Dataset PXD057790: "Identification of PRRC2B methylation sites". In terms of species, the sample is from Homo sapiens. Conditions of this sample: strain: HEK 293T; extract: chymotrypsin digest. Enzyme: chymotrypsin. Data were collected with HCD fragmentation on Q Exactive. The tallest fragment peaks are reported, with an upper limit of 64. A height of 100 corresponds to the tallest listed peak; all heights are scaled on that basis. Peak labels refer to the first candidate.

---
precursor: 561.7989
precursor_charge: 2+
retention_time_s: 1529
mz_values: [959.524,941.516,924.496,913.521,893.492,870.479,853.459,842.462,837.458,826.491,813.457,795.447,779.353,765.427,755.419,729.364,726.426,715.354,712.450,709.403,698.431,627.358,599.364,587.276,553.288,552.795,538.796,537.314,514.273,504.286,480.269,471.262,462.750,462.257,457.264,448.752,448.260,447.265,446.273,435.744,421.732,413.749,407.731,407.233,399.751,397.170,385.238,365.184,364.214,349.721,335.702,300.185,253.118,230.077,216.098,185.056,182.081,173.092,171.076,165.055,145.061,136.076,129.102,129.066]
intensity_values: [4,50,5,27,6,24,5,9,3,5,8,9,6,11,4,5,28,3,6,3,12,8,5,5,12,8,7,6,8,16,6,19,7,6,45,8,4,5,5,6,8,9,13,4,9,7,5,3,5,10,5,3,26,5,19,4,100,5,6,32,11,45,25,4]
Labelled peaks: 182.081: y1, 253.118: y2, 397.170: y4, 765.427: y7, 447.265: y8++, 504.286: y9++, 230.077: b2, 514.273: b4, 627.358: b5, 726.426: b6, 813.457: b7, 407.233: b7++, 870.479: b8, 435.744: b8++, 941.516: b9, 471.262: b9++, 709.403: b6-NH3, 795.447: b7-H2O, 853.459: b8-NH3, 924.496: b9-NH3, 462.257: b9-H2O++, 462.750: b9-NH3++, 599.364: a5, 698.431: a6, 913.521: a9, 552.795: parent-H2O++, 553.288: parent-NH3++, 129.066: int(GA), 145.061: int(SG), 216.098: int(SGA), 136.076: imm(Y)
Top candidate: DNKRIVSGAY, probability 0.99
PTMs: none; Error: +0.3 ppm; Backbone bonds with an ion: 9 of 9; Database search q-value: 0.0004; Neutral mass: 1121.583 Da; Residues whose order the peaks leave open: none